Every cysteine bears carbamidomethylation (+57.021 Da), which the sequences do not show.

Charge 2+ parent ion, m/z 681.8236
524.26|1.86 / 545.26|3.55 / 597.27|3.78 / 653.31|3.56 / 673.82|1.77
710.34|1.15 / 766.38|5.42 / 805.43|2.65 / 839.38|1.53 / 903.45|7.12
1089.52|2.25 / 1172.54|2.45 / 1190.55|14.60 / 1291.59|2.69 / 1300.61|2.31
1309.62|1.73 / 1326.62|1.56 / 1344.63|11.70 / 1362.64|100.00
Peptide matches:
1. ATTGEHLEMFAR (firm, 99%)
Mods: none; Elemental formula: C58H91N17O19S; Matched intensity: 87%; Backbone bonds with an ion: 7 of 11; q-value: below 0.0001; Source protein: Phospholipid-transporting ATPase (PDIGIT_LOCUS1489, A0A9W4U3B6); Organism: Periconia digitata; Observed mass: 1361.633 Da
Peak assignments: 524.26 [y4] | 545.26 [y9++] | 597.27 [b6] | 653.31 [y5] | 710.34 [b7] | 766.38 [y6] | 839.38 [b8] | 903.45 [y7] | 1089.52 [y9] | 1172.54 [y10-H2O] | 1190.55 [y10] | 1291.59 [y11] | 1362.64 [precursor]

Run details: Sample origin: Periconia digitata. Recorded for this sample: strain: Y3 (CNCM I-4278); material: mycelium. Protease: trypsin. Analysis was carried out on timsTOF Pro.